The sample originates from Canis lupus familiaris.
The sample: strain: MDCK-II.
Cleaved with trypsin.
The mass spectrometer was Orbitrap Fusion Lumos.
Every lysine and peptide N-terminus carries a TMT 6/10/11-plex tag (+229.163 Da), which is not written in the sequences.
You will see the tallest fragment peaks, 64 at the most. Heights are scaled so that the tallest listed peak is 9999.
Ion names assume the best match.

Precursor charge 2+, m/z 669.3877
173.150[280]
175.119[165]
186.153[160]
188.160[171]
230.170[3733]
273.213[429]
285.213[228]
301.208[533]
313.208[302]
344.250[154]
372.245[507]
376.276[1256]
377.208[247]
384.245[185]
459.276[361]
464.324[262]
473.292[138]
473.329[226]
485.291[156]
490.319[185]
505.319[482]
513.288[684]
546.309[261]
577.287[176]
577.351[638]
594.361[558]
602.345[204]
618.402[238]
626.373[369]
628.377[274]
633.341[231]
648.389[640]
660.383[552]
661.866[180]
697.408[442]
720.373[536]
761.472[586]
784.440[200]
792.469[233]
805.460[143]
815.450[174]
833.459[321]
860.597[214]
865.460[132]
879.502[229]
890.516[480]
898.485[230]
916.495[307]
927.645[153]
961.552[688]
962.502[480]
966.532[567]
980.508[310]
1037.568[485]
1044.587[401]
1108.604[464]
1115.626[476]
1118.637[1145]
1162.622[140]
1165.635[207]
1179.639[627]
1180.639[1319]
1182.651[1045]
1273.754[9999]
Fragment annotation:
| m/z | ion |
|---|---|
| 376.276 | y1 |
| 505.319 | y2 |
| 618.402 | y3 |
| 792.469 | y5 |
| 879.502 | y6 |
| 966.532 | y7 |
| 1037.568 | y8 |
| 301.208 | b1 |
| 372.245 | b2 |
| 459.276 | b3 |
| 546.309 | b4 |
| 633.341 | b5 |
| 720.373 | b6 |
| 833.459 | b7 |
| 962.502 | b8 |
| 815.450 | b7-H2O |
| 273.213 | a1 |
| 344.250 | a2 |
| 805.460 | a7 |
| 660.383 | p-H2O 2+ |
| 230.170 | whole tag |
First choice: AASSSSLEK
Certainty: secure
Not ruled out: nothing close
Molecular formula: C51[13C]8H102N12[15N]2O20
Calculated monoisotopic mass: 1336.7604 Da
Backbone bonds with an ion: 8 of 8
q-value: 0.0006
Measured neutral mass: 1336.761 Da
Specificity: one end was not made by the enzyme
Residues the ladder does not order: none